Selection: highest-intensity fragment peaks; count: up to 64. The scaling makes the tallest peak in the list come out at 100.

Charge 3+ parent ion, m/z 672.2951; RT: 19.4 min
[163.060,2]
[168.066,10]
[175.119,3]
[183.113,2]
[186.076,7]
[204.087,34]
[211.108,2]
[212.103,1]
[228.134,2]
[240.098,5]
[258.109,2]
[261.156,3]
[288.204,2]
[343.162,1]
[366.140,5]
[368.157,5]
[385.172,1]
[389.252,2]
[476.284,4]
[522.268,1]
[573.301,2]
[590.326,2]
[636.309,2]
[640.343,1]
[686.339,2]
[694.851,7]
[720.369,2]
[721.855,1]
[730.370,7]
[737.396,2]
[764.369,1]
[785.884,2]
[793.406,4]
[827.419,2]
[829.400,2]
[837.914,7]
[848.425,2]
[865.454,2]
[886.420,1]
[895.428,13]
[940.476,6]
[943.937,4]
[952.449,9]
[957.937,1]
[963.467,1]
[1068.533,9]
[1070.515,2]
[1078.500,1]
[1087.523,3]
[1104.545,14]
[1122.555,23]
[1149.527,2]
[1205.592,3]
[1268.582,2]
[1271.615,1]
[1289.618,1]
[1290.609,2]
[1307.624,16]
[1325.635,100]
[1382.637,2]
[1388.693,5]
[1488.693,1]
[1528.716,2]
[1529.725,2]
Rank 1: EQQFN(HexNAc2Hex3)STIR - 0.90
Mods: an N-glycan of composition HexNAc2Hex3 on N5; Molecular formula: C81H131N17O42; Theoretical neutral mass: 2013.8638 Da; Bonds covered: 7 of 8; Order not shown by the fragments: E1-Q2
Peak identities:
mz,ion
168.066,oxonium HexNAc-2H2O
175.119,y1
186.076,oxonium HexNAc-H2O
204.087,oxonium HexNAc
240.098,b2-H2O
258.109,b2
288.204,y2
366.140,oxonium HexHexNAc
368.157,b3-H2O
389.252,y3
476.284,y4
573.301,y5-NH3
590.326,y5
720.369,y6-NH3
737.396,y6
848.425,y7-NH3
865.454,y7
1122.555,Y0
1325.635,Y1
1528.716,Y2
1529.725,Y2 13C

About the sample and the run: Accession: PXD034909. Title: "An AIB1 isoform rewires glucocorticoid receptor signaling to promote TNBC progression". In terms of species, the sample is from Homo sapiens. Protein cleavage by trypsin. MS/MS on Orbitrap Fusion Lumos, fragmentation by HCD.